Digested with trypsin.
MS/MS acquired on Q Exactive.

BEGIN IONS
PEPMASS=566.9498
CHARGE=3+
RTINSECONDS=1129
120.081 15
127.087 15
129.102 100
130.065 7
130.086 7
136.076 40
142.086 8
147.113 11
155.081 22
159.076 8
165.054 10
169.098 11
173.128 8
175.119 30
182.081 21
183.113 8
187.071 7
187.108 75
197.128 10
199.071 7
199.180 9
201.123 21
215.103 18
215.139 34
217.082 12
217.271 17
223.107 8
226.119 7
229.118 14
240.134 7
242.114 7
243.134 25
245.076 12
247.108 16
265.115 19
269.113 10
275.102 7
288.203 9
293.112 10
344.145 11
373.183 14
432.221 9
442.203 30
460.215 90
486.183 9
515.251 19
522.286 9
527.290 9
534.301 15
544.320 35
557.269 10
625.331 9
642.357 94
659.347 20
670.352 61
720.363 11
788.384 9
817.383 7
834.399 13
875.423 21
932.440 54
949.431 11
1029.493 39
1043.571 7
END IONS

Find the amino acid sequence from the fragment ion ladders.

The precursor m/z of 566.9498 at charge 3+ translates to a neutral mass of 1697.828 Da.

Reading the y ions from the C-terminus, with water plus a proton (19.018) as the start:
y1 175.119: +156.101 = R
y2 288.203: +113.084 = L/I
y4 544.320: +256.117 = possibly Q + Q
y5 659.347: +115.027 = D
y6 788.384: +129.037 = E
y7 875.423: +87.039 = S
y8 932.440: +57.017 = G
y9 1029.493: +97.053 = P
Subtract the last y ion from the whole peptide (MH+): 669.34 = a gap, left open

The b ions, taken from the N-terminus, build up from a proton (1.007):
b ion 373.183: +372.176 = possibly W + W
b ion 460.215: +87.032 = S
b ion 557.269: +97.054 = P
b ion 670.352: +113.083 = L/I

The steps fix [372.176 Da]SPLPGSED[256.117 Da]LR, where a mass stands for residues that they leave open. Any L could be I.

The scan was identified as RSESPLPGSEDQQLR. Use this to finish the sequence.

RSE accounts for the 372.176 gap (calc. 372.176).
QQ accounts for the 256.117 gap (calc. 256.117).
The peptide's calculated mass is 1697.833 Da.

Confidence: 99%
Peak labels: y1 (175.119), y2 (288.203), y4 (544.320), y5 (659.347), y6 (788.384), y7 (875.423), y8 (932.440), y9 (1029.493), y9^2 (515.251), b3 (373.183), b4 (460.215), b5 (557.269), b6 (670.352), y4-NH3 (527.290), b4-H2O (442.203), a4 (432.221), a6 (642.357), internal PGS (242.114), internal PGSED (486.183)